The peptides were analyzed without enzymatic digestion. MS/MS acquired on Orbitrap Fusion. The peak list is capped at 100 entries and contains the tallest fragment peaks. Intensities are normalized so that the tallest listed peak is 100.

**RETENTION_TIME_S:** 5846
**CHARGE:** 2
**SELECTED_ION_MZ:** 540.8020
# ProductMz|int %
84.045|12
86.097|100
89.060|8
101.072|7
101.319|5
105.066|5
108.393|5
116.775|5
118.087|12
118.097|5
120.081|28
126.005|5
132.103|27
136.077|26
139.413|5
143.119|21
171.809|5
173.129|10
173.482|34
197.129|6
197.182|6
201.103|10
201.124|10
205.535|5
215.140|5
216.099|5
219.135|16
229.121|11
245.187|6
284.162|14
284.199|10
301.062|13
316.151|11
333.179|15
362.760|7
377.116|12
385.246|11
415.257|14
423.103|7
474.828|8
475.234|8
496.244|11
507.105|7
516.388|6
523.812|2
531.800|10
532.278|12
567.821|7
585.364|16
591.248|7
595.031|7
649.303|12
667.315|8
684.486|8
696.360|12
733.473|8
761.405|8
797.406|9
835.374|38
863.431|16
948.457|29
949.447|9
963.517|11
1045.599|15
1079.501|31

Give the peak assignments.
y1 +V	118.087
y3 +SQ	333.179
y4 +Y	496.244
y6 +SL	696.360
y7 +T	797.406
b3 +GLL	284.199
b4 +T	385.246
b6 +SL	585.364
b9 +YSQ	963.517
y2-NH3	229.121
y3-NH3	316.151
a2	143.119
p-H2O^2	531.800
LLTS internal	415.257
Imm-Q-NH3	84.045
Imm-L/I	86.097
Imm-Q	101.072
Imm-Y	136.077

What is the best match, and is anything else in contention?
GLLTSLYSQV (98%)

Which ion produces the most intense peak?
m/z 86.097, ion Imm-L/I, the immonium ion of leucine or isoleucine.

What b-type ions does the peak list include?
b3, b4, b6 and b9.